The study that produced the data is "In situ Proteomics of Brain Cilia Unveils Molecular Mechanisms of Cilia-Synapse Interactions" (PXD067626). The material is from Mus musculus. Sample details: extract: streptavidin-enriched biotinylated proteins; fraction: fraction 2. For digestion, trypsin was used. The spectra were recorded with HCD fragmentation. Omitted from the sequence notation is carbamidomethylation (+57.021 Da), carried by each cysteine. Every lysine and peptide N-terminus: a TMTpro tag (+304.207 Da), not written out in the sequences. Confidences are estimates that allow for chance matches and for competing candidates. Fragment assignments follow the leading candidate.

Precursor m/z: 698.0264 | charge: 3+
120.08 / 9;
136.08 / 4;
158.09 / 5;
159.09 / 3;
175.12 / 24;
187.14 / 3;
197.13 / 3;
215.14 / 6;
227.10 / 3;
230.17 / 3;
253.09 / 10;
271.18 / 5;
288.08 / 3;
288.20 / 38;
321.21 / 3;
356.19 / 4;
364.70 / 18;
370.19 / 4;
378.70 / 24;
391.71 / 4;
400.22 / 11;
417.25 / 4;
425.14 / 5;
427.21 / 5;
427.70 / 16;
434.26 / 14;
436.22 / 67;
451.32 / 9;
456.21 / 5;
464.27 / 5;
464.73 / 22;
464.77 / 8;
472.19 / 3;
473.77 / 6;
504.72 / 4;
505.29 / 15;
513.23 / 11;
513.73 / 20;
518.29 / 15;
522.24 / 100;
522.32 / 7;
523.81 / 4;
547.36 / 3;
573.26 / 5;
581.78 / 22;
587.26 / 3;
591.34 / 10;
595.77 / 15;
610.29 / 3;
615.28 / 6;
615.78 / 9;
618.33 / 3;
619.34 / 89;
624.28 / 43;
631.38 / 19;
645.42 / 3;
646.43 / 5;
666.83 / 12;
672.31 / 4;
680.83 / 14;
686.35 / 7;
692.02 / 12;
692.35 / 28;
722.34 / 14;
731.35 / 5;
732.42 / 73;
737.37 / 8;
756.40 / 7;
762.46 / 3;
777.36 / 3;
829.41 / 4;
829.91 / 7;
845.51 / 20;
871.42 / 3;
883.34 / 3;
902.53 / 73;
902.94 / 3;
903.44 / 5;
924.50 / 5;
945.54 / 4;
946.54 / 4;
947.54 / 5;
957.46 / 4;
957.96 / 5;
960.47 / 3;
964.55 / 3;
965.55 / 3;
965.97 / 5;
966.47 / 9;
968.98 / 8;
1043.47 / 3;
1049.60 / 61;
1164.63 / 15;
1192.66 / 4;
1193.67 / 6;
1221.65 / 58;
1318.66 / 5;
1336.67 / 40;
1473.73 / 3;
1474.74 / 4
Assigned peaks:
* 175.12 = y1+
* 288.20 = y2+
* 417.25 = y3+
* 518.29 = y4+
* 631.38 = y5+
* 732.42 = y6+
* 845.51 = y7+
* 902.53 = y8+
* 1049.60 = y9+
* 1164.63 = y10+
* 1221.65 = y11+
* 1336.67 = y12+
* 1473.73 = y13+
* 737.37 = y13++
* 829.91 = y15++
* 434.26 = b1+
* 505.29 = b2+
* 619.34 = b3+
* 756.40 = b4+
* 378.70 = b4++
* 871.42 = b5+
* 436.22 = b5++
* 464.73 = b6++
* 1043.47 = b7+
* 522.24 = b7++
* 595.77 = b8++
* 624.28 = b9++
* 680.83 = b10++
* 731.35 = b11++
* 902.94 = b14++
* 158.09 = y1-NH3+
* 271.18 = y2-NH3+
* 400.22 = y3-NH3+
* 1318.66 = y12-H2O+
* 370.19 = b4-NH3++
* 427.21 = b5-H2O++
* 427.70 = b5-NH3++
* 456.21 = b6-NH3++
* 513.23 = b7-H2O++
* 513.73 = b7-NH3++
* 587.26 = b8-NH3++
* 615.28 = b9-H2O++
* 615.78 = b9-NH3++
* 672.31 = b10-NH3++
* 722.34 = b11-H2O++
* 829.41 = b13-H2O++
* 591.34 = a3+
* 692.02 = precursor-H2O+++
* 692.35 = precursor-NH3+++
* 187.14 = IT-CO internal
* 197.13 = IT-H2O internal
* 215.14 = IT internal
* 253.09 = HD internal
* 288.08 = DGD internal
* 425.14 = HDGD internal
* 120.08 = F immonium
* 903.44 = b14++ isotope
* 1474.74 = y13+ isotope
Proposed peptides:
* EANHDGDFGITLTELR - 99%
Chemical formula: C84[13C]7H143N23[15N]2O31; Mass error: +0.8 ppm; Intensity explained: 83%; Backbone bonds with an ion: 15 of 15; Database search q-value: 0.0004